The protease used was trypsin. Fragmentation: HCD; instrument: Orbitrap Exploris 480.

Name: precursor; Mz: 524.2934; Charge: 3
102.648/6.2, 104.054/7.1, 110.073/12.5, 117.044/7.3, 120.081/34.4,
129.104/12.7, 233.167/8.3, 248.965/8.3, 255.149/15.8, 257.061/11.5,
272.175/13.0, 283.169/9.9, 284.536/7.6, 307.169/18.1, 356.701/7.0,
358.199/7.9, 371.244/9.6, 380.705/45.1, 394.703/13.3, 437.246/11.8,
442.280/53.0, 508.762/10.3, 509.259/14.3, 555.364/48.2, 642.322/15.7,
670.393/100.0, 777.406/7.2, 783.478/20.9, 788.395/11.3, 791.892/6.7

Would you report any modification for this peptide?
Nope.

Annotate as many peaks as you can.
ion	m/z
y2+	272.175
y3+	371.244
y4+	442.280
y5+	555.364
y6+	670.393
y7+	783.478
b6+	788.395
b6++	394.703
b8++	508.762
y2-NH3+	255.149
Imm-M	104.054
Imm-H	110.073
Imm-F	120.081

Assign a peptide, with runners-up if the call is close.
HKPMFFIDIAVPR
Reliability: 99%
Not ruled out: none in contention

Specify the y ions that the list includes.
y2, y3, y4, y5, y6 and y7.